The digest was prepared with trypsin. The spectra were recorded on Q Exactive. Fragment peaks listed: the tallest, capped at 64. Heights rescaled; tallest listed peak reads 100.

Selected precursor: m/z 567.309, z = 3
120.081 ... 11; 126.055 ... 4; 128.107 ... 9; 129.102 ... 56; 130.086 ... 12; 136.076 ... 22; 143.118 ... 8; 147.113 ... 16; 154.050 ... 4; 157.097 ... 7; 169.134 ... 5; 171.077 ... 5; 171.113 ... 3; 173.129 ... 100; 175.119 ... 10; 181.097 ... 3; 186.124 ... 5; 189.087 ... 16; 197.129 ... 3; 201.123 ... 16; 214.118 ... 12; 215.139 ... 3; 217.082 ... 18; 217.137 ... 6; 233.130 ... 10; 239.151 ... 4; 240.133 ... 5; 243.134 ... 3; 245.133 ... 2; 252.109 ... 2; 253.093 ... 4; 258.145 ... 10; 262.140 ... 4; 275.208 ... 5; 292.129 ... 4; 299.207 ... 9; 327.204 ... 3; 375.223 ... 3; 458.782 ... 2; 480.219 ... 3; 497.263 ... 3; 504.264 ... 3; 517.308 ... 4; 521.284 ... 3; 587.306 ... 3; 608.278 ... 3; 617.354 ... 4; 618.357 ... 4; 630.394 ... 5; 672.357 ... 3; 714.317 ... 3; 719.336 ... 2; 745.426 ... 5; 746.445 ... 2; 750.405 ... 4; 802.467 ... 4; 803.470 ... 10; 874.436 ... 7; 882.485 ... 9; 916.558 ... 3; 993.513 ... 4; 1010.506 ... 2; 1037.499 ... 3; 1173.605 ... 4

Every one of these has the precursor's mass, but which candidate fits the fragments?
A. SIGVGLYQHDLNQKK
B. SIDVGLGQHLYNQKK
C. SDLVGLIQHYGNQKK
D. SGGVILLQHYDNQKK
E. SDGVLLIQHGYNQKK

Selected: A, SIGVGLYQHDLNQKK. Matched ions (b and y): 12 for A, 5 for B, 4 for C, 5 for D and 4 for E.

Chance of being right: 0.99
Peak annotations: 147.113 [y1], 275.208 [y2], 517.308 [y4], 630.394 [y5], 745.426 [y6], 882.485 [y7], 1173.605 [y9], 587.306 [y9^2+], 672.357 [y11^2+], 750.405 [y13^2+], 201.123 [b2], 258.145 [b3], 129.102 [y1-H2O], 130.086 [y1-NH3], 993.513 [y8-NH3], 497.263 [y8-NH3^2+], 240.133 [b3-H2O], 173.129 [a2], 143.118 [int(IG-CO)], 157.097 [int(GV)], 171.113 [int(IG)], 214.118 [int(GVG)], 253.093 [int(HD)], 292.129 [int(YQ)], 327.204 [int(IGVG)], 480.219 [int(HDLN)], 136.076 [Y immonium]